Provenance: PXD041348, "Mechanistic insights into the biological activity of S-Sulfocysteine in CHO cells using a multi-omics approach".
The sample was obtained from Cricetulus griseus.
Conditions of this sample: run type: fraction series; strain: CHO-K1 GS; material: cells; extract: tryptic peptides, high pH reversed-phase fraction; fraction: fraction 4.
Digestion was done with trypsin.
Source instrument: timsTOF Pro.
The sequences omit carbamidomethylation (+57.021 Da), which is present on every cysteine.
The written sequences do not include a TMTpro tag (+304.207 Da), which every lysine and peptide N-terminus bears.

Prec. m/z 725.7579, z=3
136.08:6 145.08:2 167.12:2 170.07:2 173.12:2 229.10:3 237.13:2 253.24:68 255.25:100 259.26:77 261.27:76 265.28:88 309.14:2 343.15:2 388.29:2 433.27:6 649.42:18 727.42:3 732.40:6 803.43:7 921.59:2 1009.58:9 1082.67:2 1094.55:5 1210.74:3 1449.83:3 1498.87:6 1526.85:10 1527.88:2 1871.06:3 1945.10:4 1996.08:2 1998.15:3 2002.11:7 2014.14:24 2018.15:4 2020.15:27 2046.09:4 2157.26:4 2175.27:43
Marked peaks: 649.42 (y(3) +PTK); 433.27 (b(1) +Q); 732.40 (b(5)); 803.43 (b(6) +A); 1094.55 (b(8) +YQ); 1526.85 (b(9) +K); 2175.27 (parent); 136.08 (immonium Y)
Candidate peptides:
1. QANGGAYQKPTK - very likely
Modifications: only the fixed ones; Molecular formula: C78[13C]21H162N20[15N]6O27; Mass error: -5.1 ppm; Share of listed intensity explained: 16%; Bond coverage: 5 of 11; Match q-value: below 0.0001